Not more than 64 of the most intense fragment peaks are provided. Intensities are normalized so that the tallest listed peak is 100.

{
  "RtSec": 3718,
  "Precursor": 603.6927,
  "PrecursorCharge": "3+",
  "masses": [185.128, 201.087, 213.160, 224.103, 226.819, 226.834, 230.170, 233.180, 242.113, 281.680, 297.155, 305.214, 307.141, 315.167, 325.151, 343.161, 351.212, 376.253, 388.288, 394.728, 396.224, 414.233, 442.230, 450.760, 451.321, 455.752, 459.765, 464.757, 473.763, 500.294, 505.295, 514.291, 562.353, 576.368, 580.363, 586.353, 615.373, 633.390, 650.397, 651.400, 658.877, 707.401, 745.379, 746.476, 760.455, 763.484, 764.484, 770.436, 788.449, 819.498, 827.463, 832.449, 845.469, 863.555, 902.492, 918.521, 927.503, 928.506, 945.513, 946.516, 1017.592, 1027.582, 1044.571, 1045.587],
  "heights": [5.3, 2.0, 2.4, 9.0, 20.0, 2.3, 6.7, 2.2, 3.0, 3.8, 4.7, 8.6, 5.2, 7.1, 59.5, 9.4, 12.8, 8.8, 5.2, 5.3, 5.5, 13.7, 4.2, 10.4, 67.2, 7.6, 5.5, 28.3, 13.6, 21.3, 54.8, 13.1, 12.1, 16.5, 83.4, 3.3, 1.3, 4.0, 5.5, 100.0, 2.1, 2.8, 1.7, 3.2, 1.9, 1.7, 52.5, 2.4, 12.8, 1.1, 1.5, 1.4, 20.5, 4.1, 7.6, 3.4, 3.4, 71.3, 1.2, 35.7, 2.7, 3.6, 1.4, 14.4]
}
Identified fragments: 185.128 internal-LA, 201.087 internal-AE, 213.160 internal-VL, 224.103 internal-PSG-H2O, 242.113 internal-PSG, 281.680 y2-H2O(2+), 305.214 intact tag, 343.161 internal-PSGT, 376.253 b1, 442.230 internal-PSGTV, 451.321 y1, 505.295 b2, 562.353 y2-H2O, 576.368 a3, 580.363 y2, 586.353 b3-H2O, 633.390 y3-H2O, 651.400 y3, 746.476 y4-H2O, 760.455 a5, 764.484 y4, 770.436 b5-H2O, 788.449 b5, 827.463 b6-H2O, 845.469 b6, 863.555 y5, 918.521 a7, 928.506 b7-H2O, 946.516 b7, 1017.592 a8, 1027.582 b8-H2O, 1045.587 b8
Assignment: (tmtpro)-AEVPSGTVLAEK(tmtpro)
Confidence: 99%
Mods: a TMTpro tag on the N-terminus and a TMTpro tag on K12
Elemental formula: C68[13C]14H139N15[15N]4O25
Calculated monoisotopic mass: 1808.0541 Da
Intensity explained: 69%
Cleavage: one end was not made by the enzyme
Residues whose order the peaks leave open: V3-S5

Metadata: Proteins were digested with trypsin. Spectra from Orbitrap Fusion Lumos.